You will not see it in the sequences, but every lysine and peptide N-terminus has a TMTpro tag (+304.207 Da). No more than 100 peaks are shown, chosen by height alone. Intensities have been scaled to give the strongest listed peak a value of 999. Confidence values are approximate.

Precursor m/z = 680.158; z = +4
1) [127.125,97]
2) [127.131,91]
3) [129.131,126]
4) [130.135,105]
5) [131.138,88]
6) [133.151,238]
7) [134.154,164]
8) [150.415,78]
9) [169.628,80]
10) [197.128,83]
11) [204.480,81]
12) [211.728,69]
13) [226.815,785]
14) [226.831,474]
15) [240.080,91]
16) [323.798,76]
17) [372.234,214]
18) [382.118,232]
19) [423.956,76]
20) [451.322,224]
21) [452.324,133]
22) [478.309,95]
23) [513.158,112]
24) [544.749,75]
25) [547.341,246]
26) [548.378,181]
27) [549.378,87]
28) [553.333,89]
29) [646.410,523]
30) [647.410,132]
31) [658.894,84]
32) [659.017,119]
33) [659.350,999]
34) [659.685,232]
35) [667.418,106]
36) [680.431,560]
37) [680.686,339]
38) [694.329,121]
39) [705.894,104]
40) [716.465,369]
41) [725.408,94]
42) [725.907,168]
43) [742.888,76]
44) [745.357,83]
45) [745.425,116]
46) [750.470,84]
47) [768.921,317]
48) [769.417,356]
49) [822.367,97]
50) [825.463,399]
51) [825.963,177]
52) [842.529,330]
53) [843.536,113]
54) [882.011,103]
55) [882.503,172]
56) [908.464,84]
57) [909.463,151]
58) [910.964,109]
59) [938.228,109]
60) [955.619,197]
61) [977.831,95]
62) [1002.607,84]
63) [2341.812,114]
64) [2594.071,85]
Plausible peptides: {"IEVPVLIISGEKDMVTPIR": "90%"}
Modified residues: only the fixed ones; Chemical formula: C111[13C]14H215N25[15N]4O34S; Explained intensity: 33%; Bonds covered: 7 of 18; Taxon: Bdellovibrio bacteriovorus
Fragment assignments: 127.125 (reporter), 127.131 (reporter), 129.131 (reporter), 130.135 (reporter), 131.138 (reporter), 133.151 (reporter), 134.154 (reporter), 547.341 (b2), 646.410 (b3), 647.410 (b3 M+1), 725.408 (y10++), 768.921 (y11++), 769.417 (y11++ M+1), 825.463 (y12++), 825.963 (y12++ M+1), 842.529 (b5), 843.536 (b5 M+1), 882.011 (y13++), 955.619 (b6)

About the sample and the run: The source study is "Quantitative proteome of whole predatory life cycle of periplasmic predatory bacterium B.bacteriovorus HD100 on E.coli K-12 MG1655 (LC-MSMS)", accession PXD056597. Source species: Bdellovibrio bacteriovorus HD100. Recorded for this sample: strain: HD100 and K-12 MG1655; material: cell pellet; genotype: wild type; medium: Ca/HEPES buffer. Digested with trypsin. The instrument in this experiment was Orbitrap Fusion Lumos.